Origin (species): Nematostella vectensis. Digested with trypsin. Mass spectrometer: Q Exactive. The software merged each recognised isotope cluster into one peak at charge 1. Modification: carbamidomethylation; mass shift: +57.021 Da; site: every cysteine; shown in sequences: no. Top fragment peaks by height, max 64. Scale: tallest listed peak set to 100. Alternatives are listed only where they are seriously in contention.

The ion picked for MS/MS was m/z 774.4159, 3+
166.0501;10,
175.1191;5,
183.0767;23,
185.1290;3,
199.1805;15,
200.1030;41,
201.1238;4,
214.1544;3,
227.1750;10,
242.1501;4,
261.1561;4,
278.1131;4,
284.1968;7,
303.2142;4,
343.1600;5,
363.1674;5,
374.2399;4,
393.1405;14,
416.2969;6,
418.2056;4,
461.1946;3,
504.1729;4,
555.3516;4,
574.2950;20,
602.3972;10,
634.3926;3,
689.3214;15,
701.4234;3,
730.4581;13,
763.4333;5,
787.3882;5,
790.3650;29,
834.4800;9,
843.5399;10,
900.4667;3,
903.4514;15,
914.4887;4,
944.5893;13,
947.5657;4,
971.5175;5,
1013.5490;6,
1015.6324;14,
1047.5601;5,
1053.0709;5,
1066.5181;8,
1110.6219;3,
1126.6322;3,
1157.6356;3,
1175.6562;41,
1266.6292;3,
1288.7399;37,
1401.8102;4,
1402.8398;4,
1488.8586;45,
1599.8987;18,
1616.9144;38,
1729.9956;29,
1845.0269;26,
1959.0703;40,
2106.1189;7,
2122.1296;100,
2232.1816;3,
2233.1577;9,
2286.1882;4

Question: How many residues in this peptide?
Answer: Residues: 20.

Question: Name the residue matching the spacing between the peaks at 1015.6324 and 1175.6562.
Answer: They sit 160.0238 apart, and that matches cysteine (C) with carbamidomethylation (residue mass 160.0306).

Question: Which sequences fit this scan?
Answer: AQYNDLQSLLCATLQSVLRK (firm)

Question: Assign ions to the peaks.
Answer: 183.0767 is b2-NH3, 199.1805 is internal LL-CO, 200.1030 is b2, 201.1238 is internal SL, 214.1544 is internal LQ-CO, 227.1750 is internal LL, 242.1501 is internal LQ, 278.1131 is internal YN, 303.2142 is y2, 343.1600 is internal NDL, 363.1674 is b3, 393.1405 is internal YND, 416.2969 is y3, 602.3972 is y5, 730.4581 is y6, 843.5399 is y7, 944.5893 is y8, 971.5175 is y17-NH3++, 1015.6324 is y9, 1157.6356 is y10-H2O, 1175.6562 is y10, 1288.7399 is y11, 1488.8586 is y13, 1599.8987 is y14-NH3, 1616.9144 is y14, 1729.9956 is y15, 1845.0269 is y16, 1959.0703 is y17, 2122.1296 is y18, 2232.1816 is y19-H2O, 2233.1577 is y19-NH3

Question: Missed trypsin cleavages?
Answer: Total missed: 1 (after R19).

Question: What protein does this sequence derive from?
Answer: Importin N-terminal domain-containing protein (NEMVEDRAFT_v1g182805, A7RWP4), residues 573 to 592.

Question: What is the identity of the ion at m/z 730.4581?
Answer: Identity of m/z 730.4581: y6 - the last 6 residues (QSVLRK), charge 1+.

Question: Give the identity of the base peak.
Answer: Ion: y18. m/z: 2122.1296. Corresponds to the last 18 residues (YNDLQSLLCATLQSVLRK), charge 1+.